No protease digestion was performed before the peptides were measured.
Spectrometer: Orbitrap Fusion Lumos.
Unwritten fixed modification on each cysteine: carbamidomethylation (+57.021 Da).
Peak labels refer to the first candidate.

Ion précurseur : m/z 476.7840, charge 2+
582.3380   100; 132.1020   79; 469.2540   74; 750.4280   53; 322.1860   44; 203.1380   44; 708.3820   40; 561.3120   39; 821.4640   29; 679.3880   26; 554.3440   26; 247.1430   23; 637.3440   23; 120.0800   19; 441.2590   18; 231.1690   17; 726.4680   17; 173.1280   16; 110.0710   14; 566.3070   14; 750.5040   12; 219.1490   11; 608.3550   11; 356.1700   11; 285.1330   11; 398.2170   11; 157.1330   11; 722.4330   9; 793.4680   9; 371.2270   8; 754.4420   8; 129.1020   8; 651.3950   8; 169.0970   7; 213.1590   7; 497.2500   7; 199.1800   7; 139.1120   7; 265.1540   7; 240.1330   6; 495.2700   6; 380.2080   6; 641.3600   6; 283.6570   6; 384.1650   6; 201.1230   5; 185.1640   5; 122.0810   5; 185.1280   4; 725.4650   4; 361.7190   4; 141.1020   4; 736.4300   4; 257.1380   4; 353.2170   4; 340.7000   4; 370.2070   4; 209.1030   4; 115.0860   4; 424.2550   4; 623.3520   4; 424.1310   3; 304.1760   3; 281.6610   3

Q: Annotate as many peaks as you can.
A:
immonium H 110.0710
immonium F 120.0800
y(1) 132.1020
PA-CO internal 141.1020
a(2) 157.1330
PA internal 169.0970
b(2) 185.1280
y(2) 203.1380
AH internal 209.1030
PAA internal 240.1330
HF-CO internal 257.1380
HF internal 285.1330
b(3)-H2O 304.1760
b(3) 322.1860
y(4)-H2O 353.2170
AHF internal 356.1700
y(4) 371.2270
HFL internal 398.2170
a(4) 441.2590
b(4) 469.2540
HFLP internal 495.2700
a(5) 554.3440
b(5) 582.3380
a(6) 651.3950
b(6) 679.3880
a(7) 722.4330
b(7) 750.4280
a(8) 793.4680
b(8) 821.4640

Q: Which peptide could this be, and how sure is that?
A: LAHFLPAAL
Confidence: near certain, 99%
Not ruled out: nothing close

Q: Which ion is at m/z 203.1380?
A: The annotation at m/z 203.1380 is y(2), which stands for the last 2 residues (AL), charge 1+.